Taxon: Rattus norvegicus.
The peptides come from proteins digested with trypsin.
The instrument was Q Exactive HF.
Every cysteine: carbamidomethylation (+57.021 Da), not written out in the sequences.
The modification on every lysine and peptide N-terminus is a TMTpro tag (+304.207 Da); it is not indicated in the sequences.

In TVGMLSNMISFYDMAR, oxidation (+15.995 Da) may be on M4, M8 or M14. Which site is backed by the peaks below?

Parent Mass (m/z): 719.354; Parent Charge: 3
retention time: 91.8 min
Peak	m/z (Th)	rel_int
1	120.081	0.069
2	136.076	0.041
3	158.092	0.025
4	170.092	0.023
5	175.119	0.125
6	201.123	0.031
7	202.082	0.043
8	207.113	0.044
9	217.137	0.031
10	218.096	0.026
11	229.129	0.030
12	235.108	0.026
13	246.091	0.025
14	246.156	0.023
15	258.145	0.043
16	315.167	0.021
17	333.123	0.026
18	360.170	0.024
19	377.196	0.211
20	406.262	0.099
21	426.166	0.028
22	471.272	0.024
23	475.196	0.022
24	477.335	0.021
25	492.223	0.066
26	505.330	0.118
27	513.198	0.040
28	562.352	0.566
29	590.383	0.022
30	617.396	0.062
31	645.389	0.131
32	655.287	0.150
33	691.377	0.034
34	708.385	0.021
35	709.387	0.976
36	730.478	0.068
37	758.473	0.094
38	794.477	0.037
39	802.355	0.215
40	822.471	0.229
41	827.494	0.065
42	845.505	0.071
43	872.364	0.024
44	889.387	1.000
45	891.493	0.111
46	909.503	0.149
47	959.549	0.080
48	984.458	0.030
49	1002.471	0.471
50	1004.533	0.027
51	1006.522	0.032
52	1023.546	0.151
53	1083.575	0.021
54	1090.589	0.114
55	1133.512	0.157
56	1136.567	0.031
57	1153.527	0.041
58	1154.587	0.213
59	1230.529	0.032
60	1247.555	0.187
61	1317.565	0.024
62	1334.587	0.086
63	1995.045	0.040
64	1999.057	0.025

M4, not M8, is consistent with b4 at 709.387, b5 at 822.471 and y10 at 1247.555. On the basis of b4 at 709.387, y7 at 889.387 and y8 at 1002.471, the site that fits is M4, not M14. Modification site M4, peptide TVGM[Oxidation]LSNMISFYDMAR.

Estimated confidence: 0.99
What each peak is: [(120.081, "imm(F)"), (136.076, "imm(Y)"), (158.092, "y1-NH3"), (175.119, "y1"), (201.123, "LS internal"), (202.082, "SN internal"), (207.113, "SF-CO internal"), (218.096, "NM-CO internal"), (229.129, "y2-NH3"), (235.108, "SF internal"), (246.091, "NM internal"), (246.156, "y2"), (315.167, "LSN internal"), (333.123, "SNM internal"), (360.170, "y3-NH3"), (377.196, "y3"), (406.262, "b1"), (426.166, "FYD internal"), (475.196, "y4-NH3"), (477.335, "a2"), (492.223, "y4"), (505.330, "b2"), (513.198, "SFYD internal"), (562.352, "b3"), (645.389, "b4-CH4SO"), (655.287, "y5"), (691.377, "b4-H2O"), (709.387, "b4"), (758.473, "b5-CH4SO"), (794.477, "a5"), (802.355, "y6"), (822.471, "b5"), (845.505, "b6-CH4SO"), (872.364, "y7-NH3"), (889.387, "y7"), (891.493, "b6-H2O"), (909.503, "b6"), (959.549, "b7-CH4SO"), (984.458, "y8-H2O"), (1002.471, "y8"), (1006.522, "b7-NH3"), (1023.546, "b7"), (1090.589, "b8-CH4SO"), (1133.512, "y9"), (1136.567, "b8-H2O"), (1154.587, "b8"), (1230.529, "y10-NH3"), (1247.555, "y10"), (1317.565, "y11-NH3"), (1334.587, "y11")]